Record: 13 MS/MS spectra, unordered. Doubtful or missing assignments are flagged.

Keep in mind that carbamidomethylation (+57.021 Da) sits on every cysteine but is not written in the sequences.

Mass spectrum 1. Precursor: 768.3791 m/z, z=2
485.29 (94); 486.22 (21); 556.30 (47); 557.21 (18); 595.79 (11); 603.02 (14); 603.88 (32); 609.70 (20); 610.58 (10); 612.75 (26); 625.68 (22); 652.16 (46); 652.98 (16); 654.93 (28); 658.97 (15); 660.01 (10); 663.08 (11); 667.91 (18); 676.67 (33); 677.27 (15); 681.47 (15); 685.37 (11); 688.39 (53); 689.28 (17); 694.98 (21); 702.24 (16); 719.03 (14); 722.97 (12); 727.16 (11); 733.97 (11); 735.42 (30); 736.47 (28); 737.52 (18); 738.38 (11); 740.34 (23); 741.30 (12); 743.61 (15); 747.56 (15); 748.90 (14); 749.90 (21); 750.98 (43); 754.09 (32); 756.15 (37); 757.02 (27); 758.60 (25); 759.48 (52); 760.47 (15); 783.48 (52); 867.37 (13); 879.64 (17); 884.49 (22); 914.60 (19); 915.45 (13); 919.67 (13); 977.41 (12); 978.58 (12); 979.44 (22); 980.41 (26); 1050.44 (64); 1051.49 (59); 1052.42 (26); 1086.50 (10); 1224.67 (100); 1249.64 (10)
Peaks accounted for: none made
Best candidate: unknown
Precursor neutral mass: 1534.744 Da

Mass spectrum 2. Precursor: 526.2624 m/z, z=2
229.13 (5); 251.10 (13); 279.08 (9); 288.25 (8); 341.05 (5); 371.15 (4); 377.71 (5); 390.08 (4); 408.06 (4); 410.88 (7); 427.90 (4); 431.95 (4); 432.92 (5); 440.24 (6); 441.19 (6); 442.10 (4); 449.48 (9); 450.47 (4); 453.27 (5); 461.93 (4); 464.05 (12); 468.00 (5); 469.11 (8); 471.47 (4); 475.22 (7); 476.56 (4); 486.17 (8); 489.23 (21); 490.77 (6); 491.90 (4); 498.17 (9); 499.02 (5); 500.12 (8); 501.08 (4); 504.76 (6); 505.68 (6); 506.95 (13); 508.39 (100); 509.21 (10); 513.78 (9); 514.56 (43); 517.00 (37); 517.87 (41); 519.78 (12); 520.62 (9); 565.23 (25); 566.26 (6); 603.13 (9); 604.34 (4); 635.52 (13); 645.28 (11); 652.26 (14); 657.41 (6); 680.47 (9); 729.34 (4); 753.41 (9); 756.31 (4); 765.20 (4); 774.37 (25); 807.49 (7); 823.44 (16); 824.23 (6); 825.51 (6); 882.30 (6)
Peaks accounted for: none made
Best candidate: unknown
Precursor neutral mass: 1050.510 Da

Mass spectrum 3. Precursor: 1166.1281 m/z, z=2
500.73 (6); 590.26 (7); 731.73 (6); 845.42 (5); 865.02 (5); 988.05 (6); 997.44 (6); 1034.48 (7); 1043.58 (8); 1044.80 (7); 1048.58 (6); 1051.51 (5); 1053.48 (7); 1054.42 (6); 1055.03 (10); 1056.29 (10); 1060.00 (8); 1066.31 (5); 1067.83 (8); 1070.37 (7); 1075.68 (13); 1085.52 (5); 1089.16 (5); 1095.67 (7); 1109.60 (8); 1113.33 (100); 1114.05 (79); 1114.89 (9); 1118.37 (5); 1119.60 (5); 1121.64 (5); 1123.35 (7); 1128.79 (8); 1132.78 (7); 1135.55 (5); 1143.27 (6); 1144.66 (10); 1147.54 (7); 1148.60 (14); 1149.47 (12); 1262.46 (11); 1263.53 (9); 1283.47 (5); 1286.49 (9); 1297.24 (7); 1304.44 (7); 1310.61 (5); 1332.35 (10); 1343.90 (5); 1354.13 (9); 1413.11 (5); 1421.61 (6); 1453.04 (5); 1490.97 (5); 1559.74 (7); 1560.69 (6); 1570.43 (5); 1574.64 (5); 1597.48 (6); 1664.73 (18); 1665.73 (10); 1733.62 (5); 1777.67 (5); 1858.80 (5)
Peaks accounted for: none made
Best candidate: unassigned
Precursor neutral mass: 2330.242 Da

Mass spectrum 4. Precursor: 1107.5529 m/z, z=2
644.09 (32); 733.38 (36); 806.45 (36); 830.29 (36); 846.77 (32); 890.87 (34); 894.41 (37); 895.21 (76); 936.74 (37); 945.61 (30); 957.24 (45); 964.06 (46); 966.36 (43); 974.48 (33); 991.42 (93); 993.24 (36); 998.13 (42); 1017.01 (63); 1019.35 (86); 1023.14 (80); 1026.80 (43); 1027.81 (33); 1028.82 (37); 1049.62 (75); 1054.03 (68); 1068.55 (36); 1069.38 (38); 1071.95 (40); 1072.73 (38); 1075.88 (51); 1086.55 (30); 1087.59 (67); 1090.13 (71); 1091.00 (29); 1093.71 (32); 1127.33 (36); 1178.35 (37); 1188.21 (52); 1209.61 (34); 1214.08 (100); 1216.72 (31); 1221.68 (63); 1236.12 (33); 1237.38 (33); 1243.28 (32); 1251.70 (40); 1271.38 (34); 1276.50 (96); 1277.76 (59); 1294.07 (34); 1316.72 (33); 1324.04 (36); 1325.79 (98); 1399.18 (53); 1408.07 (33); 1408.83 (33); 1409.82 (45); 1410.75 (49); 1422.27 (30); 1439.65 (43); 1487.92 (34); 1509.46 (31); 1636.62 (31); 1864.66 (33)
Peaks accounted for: 733.38 y7+; 991.42 y9+; 1276.50 y12+; 1439.65 y13+
Best candidate: LLSVFSQYGEVEEGPLGFDK
Match confidence: 70%
Precursor neutral mass: 2213.091 Da

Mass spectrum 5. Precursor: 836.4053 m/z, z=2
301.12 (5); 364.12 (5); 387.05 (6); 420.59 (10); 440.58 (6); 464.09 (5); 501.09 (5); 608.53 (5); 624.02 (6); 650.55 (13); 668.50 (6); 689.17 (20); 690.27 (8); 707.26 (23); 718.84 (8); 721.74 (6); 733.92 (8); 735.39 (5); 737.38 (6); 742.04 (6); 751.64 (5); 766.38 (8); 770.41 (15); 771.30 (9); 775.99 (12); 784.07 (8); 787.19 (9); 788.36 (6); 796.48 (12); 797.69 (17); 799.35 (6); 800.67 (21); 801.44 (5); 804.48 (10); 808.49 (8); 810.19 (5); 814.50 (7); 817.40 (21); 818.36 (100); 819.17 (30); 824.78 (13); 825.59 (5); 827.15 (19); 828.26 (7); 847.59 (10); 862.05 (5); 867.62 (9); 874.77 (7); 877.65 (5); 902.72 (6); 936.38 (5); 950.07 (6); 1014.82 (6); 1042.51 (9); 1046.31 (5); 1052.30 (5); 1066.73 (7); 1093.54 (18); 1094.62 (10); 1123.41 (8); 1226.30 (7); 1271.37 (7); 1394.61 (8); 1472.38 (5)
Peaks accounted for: none made
Best candidate: no peptide assigned
Precursor neutral mass: 1670.796 Da

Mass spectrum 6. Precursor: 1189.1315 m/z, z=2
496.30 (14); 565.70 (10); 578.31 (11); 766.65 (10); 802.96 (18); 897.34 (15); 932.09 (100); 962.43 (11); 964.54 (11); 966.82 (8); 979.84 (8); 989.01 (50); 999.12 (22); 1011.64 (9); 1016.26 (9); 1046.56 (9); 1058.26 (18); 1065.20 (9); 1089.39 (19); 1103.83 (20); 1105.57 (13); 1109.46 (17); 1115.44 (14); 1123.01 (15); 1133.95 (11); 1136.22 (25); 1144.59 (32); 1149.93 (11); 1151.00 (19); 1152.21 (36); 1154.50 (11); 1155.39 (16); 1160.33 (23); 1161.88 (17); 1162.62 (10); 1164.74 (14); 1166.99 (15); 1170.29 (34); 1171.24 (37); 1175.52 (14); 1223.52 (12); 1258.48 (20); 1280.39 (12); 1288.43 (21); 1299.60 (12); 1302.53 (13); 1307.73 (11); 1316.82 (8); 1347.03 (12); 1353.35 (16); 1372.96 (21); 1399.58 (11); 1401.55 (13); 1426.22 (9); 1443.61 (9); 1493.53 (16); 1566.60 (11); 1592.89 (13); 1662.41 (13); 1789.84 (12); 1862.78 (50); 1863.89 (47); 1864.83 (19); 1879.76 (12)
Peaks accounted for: none made
Best candidate: not identified
Precursor neutral mass: 2376.248 Da

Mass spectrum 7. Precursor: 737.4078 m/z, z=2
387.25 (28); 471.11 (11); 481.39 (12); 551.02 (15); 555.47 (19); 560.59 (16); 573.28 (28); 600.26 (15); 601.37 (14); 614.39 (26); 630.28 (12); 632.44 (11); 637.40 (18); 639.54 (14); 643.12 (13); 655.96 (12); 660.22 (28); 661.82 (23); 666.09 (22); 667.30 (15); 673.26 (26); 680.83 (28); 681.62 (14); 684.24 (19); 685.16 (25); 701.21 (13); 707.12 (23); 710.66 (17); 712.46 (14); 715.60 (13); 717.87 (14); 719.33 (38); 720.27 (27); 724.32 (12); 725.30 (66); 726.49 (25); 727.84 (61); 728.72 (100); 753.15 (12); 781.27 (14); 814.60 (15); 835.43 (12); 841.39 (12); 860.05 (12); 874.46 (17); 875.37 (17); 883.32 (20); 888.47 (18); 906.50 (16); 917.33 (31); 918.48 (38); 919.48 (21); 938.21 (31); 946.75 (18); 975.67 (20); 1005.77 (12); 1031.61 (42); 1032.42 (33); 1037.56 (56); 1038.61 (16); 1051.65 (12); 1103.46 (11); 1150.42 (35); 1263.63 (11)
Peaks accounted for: 387.25 y3+; 573.28 y4+; 660.22 y5+; 874.46 y7+; 1037.56 y8+; 1150.42 y9+; 1263.63 y10+; 632.44 y10++; 680.83 y11++; 600.26 b5+; 814.60 b7+; 728.72 precursor-H2O++; 1038.61 y8+ M+1
Best candidate: LPILYTLSWPDR
Match confidence: 95%
Modified residues: none
Precursor neutral mass: 1472.801 Da
Order taken from the database: T6-L7, P10-R12

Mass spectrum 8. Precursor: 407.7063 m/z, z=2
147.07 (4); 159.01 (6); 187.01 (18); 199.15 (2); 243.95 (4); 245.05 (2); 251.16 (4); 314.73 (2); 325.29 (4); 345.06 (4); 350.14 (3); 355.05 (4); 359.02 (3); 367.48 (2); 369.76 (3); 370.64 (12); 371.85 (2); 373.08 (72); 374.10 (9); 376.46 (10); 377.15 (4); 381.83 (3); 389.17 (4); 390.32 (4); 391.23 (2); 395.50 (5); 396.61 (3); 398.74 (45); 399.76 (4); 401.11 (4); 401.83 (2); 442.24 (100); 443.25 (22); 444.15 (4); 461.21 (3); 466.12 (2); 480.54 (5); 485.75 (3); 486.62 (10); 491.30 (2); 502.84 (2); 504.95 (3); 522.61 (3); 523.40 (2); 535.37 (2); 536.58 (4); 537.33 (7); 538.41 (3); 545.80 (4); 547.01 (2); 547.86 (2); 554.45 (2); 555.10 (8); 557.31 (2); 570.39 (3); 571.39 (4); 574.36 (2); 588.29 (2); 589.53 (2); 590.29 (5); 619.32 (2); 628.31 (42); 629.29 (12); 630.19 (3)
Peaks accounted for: 442.24 y4+; 628.31 y6+; 187.01 b2+; 243.95 b3+; 373.08 b4+; 355.05 b4-H2O+; 159.01 a2+; 398.74 precursor-H2O++; 374.10 b4+ M+1; 443.25 y4+ M+1; 629.29 y6+ M+1
Best candidate: DAGEPLGR
Match confidence: 75%
Precursor neutral mass: 813.398 Da

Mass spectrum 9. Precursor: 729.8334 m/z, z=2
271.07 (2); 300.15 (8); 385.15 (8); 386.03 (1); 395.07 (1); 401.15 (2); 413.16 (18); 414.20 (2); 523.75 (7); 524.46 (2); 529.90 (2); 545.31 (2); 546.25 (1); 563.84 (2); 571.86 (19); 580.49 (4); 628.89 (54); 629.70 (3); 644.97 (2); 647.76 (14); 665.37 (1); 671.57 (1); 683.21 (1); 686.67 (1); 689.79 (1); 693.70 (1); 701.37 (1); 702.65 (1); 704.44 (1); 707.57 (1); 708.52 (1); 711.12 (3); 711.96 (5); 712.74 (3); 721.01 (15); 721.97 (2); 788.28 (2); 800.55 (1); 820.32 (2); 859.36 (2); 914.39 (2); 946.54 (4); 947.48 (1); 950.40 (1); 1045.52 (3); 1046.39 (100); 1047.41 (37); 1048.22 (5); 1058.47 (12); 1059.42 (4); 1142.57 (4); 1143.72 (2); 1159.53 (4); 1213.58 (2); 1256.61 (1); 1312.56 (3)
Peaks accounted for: 1046.39 y9+; 523.75 y9++; 1159.53 y10+; 580.49 y10++; 628.89 y11++; 300.15 b3+; 413.16 b4+; 1213.58 b11+; 1312.56 b12+; 1142.57 y10-NH3+; 385.15 a4+; 721.01 precursor-H2O++; 414.20 b4+ M+1; 1047.41 y9+ M+1; 1143.72 y10-NH3+ M+1
Best candidate: SDPIPETNDEDVK
Match confidence: 95%
Modified residues: none
Precursor neutral mass: 1457.652 Da
Order taken from the database: S1-D2, P5-D11

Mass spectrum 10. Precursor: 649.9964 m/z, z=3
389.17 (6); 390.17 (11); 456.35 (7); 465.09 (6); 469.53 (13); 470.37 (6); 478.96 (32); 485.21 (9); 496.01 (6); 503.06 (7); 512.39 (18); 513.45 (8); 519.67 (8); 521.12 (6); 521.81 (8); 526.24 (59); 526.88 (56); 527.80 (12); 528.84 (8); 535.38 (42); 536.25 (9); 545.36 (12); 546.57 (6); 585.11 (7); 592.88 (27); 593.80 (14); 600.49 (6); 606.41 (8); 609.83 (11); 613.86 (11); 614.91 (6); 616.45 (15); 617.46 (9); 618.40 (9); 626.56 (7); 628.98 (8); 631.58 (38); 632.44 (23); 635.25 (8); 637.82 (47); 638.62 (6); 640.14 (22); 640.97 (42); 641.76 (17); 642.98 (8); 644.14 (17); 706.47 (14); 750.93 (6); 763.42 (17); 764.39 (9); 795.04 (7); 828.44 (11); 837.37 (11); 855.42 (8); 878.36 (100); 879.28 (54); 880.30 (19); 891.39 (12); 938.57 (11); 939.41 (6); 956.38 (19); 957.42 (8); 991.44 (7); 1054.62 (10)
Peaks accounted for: none made
Best candidate: unassigned
Precursor neutral mass: 1946.967 Da

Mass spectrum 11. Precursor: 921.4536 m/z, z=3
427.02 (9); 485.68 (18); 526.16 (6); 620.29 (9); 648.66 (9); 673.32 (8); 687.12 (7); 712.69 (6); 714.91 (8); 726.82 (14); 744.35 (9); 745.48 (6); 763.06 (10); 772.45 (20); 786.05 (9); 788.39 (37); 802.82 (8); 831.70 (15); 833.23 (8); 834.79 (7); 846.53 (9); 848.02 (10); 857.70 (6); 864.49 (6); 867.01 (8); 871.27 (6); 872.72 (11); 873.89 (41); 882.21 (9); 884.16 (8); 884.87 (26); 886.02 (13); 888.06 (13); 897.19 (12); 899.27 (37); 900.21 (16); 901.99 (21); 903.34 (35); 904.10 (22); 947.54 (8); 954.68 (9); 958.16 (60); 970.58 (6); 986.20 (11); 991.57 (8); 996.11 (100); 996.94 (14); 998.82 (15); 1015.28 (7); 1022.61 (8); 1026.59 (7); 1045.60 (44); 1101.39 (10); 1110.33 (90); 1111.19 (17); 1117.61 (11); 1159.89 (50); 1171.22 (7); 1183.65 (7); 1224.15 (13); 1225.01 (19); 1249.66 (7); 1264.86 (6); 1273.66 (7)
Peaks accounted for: 947.54 y18++; 996.11 y19++; 1045.60 y20++; 1110.33 y21++; 1159.89 y22++; 1224.15 y23++; 1273.66 y24++; 673.32 b6+; 772.45 b7+; 1264.86 y24-H2O++; 526.16 b5-H2O+; 744.35 a7+; 888.06 b17-H2O++ or y17-H2O++; 897.19 y17++ or b17++
Best candidate: SEVEVEVPTGVVHEDADGVEKPQQGK
Match confidence: 90%
Modified residues: none
Precursor neutral mass: 2761.339 Da
Order taken from the database: S1-E2, T9-K26

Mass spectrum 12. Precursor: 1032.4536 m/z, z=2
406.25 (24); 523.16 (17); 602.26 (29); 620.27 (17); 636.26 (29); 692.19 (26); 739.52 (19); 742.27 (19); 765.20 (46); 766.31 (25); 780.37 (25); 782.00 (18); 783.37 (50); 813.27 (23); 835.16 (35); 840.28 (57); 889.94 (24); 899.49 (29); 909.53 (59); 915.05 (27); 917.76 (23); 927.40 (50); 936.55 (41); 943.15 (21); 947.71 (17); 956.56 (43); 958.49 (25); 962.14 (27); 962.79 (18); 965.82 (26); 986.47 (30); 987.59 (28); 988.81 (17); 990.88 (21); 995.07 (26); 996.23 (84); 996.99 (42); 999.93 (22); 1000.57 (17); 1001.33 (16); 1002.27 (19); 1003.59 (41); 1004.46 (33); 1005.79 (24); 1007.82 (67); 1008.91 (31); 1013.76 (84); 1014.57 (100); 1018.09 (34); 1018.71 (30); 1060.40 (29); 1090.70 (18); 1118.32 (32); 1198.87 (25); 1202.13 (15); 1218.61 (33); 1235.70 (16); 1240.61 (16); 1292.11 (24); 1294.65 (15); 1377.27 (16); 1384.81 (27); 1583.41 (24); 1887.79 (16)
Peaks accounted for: none made
Best candidate: unidentified
Precursor neutral mass: 2062.893 Da

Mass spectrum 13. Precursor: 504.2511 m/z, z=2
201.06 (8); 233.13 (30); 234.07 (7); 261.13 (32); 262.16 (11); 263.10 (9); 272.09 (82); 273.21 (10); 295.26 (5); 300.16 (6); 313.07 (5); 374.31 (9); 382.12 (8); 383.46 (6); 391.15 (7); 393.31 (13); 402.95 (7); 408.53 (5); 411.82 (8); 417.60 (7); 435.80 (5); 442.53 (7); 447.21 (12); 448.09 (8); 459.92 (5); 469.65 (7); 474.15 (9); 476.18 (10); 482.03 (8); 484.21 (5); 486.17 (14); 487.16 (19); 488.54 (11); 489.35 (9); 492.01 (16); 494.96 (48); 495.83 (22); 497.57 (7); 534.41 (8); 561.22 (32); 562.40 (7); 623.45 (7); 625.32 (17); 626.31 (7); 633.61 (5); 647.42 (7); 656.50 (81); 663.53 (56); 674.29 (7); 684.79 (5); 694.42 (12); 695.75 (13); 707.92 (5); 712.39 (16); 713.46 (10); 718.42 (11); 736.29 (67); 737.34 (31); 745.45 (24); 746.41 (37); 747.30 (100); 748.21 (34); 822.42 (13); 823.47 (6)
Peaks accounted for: 272.09 y2+; 474.15 y4+; 561.22 y5+; 747.30 y6+; 374.31 y6++; 261.13 b2+; 447.21 b3+; 736.29 b6+; 233.13 a2+; 494.96 precursor-H2O++; 562.40 y5+ M+1; 737.34 b6+ M+1; 748.21 y6+ M+1
Best candidate: LFWSSDPR
Match confidence: 75%
Precursor neutral mass: 1006.488 Da

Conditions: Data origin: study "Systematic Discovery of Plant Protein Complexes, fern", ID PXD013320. The sample material stems from Ceratopteris richardii. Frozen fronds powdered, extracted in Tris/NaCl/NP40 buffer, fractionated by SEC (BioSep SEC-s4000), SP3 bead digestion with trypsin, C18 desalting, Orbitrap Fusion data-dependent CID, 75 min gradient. The peptides come from proteins digested with trypsin. Instrument used: Orbitrap Fusion. Expect fragment mass errors of up to 0.5 m/z.